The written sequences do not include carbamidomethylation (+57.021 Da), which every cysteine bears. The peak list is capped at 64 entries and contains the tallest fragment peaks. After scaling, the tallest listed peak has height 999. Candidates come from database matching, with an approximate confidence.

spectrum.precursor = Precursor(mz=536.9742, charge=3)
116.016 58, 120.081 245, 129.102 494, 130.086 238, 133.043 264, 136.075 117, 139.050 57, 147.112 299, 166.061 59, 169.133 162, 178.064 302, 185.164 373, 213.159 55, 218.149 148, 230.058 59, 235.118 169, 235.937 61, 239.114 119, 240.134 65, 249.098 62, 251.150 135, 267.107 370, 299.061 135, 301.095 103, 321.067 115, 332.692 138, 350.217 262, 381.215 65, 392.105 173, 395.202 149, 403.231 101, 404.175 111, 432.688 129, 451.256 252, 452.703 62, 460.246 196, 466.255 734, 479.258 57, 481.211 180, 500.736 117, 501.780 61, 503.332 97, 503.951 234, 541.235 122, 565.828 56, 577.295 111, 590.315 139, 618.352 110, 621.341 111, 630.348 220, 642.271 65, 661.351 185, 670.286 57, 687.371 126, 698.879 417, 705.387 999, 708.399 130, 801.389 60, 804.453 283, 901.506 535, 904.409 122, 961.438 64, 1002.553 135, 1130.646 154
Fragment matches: 147.112 y1; 503.332 y4; 618.352 y5; 705.387 y6; 804.453 y7; 901.506 y8; 451.256 y8(2+); 1002.553 y9; 501.780 y9(2+); 1130.646 y10; 565.828 y10(2+); 630.348 y11(2+); 698.879 y12(2+); 466.255 y12(3+); 503.951 y13(3+); 213.159 b2; 350.217 b3; 479.258 b4; 240.134 b4(2+); 708.399 b6; 403.231 b7(2+); 129.102 y1-H2O; 130.086 y1-NH3; 687.371 y6-H2O; 621.341 y11-H2O(2+); 185.164 a2; 239.114 int(HE-CO); 249.098 int(HE-H2O); 251.150 int(LH); 267.107 int(HE); 395.202 int(HEK)
Best match: VLHEKTPVSDRVTK, probability 99%
Molecular formula: C70H121N21O22
Calculated mass: 1607.8995 Da
Intensity explained: 64%
Bond coverage: 11 of 13
Observed mass: 1607.901 Da
Stretches of unproven order: R11-T13

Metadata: Material from Homo sapiens was analysed. Urine proteins processed on an MStern blot membrane plate, digested, analysed by LC-MS/MS on a Q Exactive with a 75 min gradient in DDA mode, 4 ul injection. Sample details: material: urine; method: MStern blot, Q Exactive, 75 min gradient, DDA. Fragmentation mode: HCD.